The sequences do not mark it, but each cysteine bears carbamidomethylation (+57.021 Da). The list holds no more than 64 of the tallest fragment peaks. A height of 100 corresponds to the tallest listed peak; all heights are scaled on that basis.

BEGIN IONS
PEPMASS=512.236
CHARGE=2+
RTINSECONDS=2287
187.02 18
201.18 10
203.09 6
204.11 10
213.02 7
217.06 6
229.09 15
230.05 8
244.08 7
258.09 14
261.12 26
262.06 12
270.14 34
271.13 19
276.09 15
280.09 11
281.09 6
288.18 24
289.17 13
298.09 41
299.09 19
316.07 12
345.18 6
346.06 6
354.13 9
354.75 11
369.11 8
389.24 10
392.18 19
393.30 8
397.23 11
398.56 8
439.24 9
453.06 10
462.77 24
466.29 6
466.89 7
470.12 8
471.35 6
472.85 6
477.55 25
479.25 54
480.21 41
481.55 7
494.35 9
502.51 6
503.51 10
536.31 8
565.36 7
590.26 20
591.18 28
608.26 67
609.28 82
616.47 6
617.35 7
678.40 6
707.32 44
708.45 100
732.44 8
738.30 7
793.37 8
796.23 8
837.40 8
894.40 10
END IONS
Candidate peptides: {"EGEGDFLEK": 0.95}
Intensity explained: 28% | Cleavages seen: 6 of 8 | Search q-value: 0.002 | Organism: Mus musculus | Measured neutral mass: 1022.457 Da | Residues whose order the peaks leave open: G4-D5, E8-K9
Assignments:
b2	187.02
y2-18	258.09
y2	276.09
a3	288.18
b3-18	298.09
b3	316.07
a4	345.18
y6^2+	354.75
y3	389.24
b5-18	470.12
precursor-18^2+	503.51
y4	536.31
b6-18	617.35
y6	708.45
y7	837.40
y8	894.40

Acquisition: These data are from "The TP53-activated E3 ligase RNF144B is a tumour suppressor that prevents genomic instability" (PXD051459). The material is from Mus musculus. Recorded for this sample: material: oncogene-expressing (E1A, HRas G12V) mouse embryonic fibroblasts; genotype: Rnf144b knockdown (shRNA); medium: DMEM with 10% FBS. Proteins were cut into peptides with trypsin. Setup: Orbitrap Eclipse, HCD. The fragment scans are low resolution (about ±0.5 m/z).